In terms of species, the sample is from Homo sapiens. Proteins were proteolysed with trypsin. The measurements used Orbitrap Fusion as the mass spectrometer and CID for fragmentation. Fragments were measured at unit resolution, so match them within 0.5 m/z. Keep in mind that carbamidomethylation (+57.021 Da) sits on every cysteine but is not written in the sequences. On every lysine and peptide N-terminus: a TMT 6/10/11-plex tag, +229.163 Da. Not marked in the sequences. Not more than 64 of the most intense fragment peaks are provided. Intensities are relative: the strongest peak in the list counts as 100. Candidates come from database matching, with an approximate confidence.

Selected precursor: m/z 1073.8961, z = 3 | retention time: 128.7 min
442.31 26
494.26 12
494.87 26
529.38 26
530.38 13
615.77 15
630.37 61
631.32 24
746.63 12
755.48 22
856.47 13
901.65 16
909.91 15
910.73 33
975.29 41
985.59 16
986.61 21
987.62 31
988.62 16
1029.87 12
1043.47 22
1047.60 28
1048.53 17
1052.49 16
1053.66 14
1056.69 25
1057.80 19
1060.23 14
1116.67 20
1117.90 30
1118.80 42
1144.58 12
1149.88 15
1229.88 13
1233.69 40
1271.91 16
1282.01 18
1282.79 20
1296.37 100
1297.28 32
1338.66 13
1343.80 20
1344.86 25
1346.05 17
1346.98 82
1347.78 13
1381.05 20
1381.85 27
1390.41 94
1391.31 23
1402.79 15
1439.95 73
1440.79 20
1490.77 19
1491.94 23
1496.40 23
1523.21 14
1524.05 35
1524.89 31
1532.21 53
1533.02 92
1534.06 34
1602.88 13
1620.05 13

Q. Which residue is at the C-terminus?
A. Arginine [R].

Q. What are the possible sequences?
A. LVSPETEASEESLQFNLEKPATGER (near certain)

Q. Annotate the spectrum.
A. y6 (630.37), y7 (987.62), b2 (442.31), b3 (529.38), b8 (1056.69), y6 iso1 (631.32), b5 (755.48), y10 (1343.80), y8 (1116.67), b8 iso1 (1057.80), y11 (1490.77), b7 (985.59), y7 iso1 (988.62), b17²⁺ (1052.49), y14²⁺ (909.91), b24²⁺ (1523.21), b6 or b14-H2O²⁺ (856.47), y9 (1229.88)